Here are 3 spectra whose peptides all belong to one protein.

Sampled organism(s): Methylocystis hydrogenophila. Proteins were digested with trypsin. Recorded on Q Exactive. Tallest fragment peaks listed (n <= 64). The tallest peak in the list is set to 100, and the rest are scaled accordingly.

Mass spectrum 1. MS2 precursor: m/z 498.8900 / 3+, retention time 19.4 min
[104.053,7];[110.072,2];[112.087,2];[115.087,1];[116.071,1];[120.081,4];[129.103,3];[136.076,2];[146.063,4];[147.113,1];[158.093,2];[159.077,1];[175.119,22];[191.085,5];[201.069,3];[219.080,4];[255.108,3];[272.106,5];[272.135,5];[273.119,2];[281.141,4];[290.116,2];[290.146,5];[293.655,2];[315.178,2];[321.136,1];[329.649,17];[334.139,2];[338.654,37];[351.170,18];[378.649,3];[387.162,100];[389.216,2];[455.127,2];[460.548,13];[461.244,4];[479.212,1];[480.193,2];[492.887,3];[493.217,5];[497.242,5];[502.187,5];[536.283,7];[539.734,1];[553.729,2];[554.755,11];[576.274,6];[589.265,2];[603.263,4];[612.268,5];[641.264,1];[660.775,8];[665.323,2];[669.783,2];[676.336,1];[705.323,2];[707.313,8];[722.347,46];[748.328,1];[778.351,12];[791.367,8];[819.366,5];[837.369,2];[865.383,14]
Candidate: DRDDRDGEFVDR (prob. 99%)
Explained peaks:
112.087 imm R-NH3
120.081 imm F
158.093 y1-NH3
175.119 y1
255.108 b2-NH3
272.135 b2
273.119 y2-NH3
290.146 y2
321.136 b5-NH3++
329.649 b5++
334.139 GEF internal
378.649 b6-NH3++
387.162 b3
389.216 y3
460.548 y11+++
480.193 b8++
492.887 precursor-H2O+++
493.217 precursor-NH3+++
497.242 y8++
502.187 b4
536.283 y4
553.729 b9++
554.755 y9++
603.263 b10++
612.268 y10++
641.264 b5-NH3
660.775 b11++
665.323 y5
705.323 y6-NH3
722.347 y6
819.366 y7-H2O
837.369 y7
Another precursor seems to contribute: MSAMDNATR (2+), giving b2 219.080, b3 290.116, y4 461.244, y5 576.274, y6 707.313, y7 778.351, y8 865.383

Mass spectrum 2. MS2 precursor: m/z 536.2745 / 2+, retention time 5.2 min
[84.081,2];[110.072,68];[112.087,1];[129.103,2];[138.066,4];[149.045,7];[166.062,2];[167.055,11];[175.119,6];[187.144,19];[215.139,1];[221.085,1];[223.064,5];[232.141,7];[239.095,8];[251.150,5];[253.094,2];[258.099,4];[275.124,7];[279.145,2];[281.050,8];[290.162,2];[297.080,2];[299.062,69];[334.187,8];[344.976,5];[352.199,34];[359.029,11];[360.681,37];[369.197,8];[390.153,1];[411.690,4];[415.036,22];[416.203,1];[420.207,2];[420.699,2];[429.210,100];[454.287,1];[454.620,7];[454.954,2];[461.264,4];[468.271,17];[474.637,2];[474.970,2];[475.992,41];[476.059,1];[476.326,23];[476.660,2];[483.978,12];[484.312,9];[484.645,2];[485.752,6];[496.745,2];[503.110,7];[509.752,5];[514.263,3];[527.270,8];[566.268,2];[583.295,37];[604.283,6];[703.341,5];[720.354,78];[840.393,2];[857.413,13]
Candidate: TLHHDVHGR (prob. 99%)
Explained peaks:
110.072 imm H
112.087 imm R-NH3
175.119 y1
187.144 a2
215.139 b2
232.141 y2
251.150 LH internal
253.094 HD internal
275.124 HH internal
334.187 b3-H2O
352.199 b3
360.681 y6++
369.197 y3
390.153 HHD internal
420.207 y7-H2O++
420.699 y7-NH3++
429.210 y7++
468.271 y4
485.752 y8++
527.270 precursor-H2O++
566.268 y5-NH3
583.295 y5
604.283 b5
720.354 y6
840.393 y7-NH3
857.413 y7

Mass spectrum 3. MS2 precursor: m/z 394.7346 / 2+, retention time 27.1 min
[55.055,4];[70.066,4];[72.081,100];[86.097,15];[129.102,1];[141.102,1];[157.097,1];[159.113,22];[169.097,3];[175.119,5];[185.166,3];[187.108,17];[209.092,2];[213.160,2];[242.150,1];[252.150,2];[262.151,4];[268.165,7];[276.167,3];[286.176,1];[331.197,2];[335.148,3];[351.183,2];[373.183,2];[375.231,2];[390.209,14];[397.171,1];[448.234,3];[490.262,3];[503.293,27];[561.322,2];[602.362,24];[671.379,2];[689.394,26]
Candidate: VSVLQSR (prob. 99%)
Explained peaks:
72.081 imm V
86.097 imm L/I
159.113 a2
169.097 b2-H2O
175.119 y1
185.166 VL-CO internal
187.108 b2
213.160 VL internal
242.150 LQ internal
252.150 y4++
262.151 y2
268.165 b3-H2O
286.176 b3
373.183 y3-NH3
390.209 y3
503.293 y4
602.362 y5
671.379 y6-H2O
689.394 y6

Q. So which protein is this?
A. Small ribosomal subunit protein uS5 (rpsE, A0A3G8M7A5, Methylocystis rosea).

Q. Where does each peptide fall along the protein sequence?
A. DRDDRDGEFVDR (14-25), TLHHDVHGR (92-100), VSVLQSR (173-179).

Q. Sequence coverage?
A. 28 of 190 residues (15%).